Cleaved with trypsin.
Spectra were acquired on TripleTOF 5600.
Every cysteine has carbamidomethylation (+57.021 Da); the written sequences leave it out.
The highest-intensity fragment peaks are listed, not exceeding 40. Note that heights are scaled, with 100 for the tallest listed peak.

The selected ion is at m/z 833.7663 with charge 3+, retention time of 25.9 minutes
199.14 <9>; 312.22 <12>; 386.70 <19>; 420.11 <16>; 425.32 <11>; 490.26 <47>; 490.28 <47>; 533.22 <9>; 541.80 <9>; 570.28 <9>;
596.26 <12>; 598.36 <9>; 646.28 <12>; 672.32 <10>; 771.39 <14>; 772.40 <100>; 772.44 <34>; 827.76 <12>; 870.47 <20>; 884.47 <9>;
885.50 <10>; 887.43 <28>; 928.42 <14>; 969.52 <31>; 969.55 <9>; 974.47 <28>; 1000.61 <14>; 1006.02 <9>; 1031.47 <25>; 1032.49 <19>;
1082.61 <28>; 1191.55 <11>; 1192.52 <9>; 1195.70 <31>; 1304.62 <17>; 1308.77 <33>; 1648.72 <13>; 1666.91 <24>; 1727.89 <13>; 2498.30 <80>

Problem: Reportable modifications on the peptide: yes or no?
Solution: The answer is no.

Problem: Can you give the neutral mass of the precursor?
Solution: 2498.277 Da, obtained as 3 × (m/z − 1.00728).

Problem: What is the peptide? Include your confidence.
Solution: VVLLDDSGAVLLLCGSDPANPAFR (prob. 99%)

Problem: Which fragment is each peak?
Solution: 490.28 [y4], 772.40 [y7], 386.70 [y7²⁺], 887.43 [y8], 974.47 [y9], 1031.47 [y10], 1191.55 [y11], 596.26 [y11²⁺], 1304.62 [y12], 199.14 [b2], 312.22 [b3], 425.32 [b4], 870.47 [b9], 969.52 [b10], 1082.61 [b11], 1195.70 [b12], 1308.77 [b13], 1727.89 [b17], 827.76 [prec-H2O³⁺], 420.11 [internal-CGSD]

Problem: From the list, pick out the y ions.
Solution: y4, y7, y8, y9, y10, y11 and y12.

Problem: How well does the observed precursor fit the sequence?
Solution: The m/z should be 833.7686 in theory, so the error is -2.7 ppm.